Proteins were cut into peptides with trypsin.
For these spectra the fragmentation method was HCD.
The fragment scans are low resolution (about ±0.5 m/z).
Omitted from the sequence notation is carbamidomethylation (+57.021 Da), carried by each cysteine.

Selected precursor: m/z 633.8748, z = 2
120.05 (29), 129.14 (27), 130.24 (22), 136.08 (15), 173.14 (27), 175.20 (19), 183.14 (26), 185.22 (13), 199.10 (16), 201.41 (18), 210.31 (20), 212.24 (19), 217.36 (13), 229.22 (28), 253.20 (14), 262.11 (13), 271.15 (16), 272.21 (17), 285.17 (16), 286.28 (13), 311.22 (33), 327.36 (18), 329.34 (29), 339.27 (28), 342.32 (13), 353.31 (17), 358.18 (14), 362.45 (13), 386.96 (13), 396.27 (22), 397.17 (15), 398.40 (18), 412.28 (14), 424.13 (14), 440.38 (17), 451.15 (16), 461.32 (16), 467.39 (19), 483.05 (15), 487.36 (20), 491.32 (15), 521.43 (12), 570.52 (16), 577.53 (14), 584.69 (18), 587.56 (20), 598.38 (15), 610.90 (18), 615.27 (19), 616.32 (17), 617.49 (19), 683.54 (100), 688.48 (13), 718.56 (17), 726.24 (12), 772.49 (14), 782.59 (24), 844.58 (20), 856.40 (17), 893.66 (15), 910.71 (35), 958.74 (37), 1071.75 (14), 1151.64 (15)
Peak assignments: 487.36 is y5, 683.54 is y7, 342.32 is y7++, 782.59 is y8, 910.71 is y9, 129.14 is y1-H2O, 893.66 is y9-NH3, 183.14 is b2-H2O, 339.27 is b4-H2O, 467.39 is b5-H2O, 173.14 is a2, 329.34 is a4
Sequence: EAGVQVPVVGLAK
Estimated probability: 0.90
PTMs: none
Calculated mass: 1265.7343 Da
Precursor error: +0.6 ppm
Bond coverage: 4 of 12
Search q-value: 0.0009
Protein: UvrABC system protein C (uvrC, Q9RUN0)
Organism: Deinococcus radiodurans
Observed mass: 1265.735 Da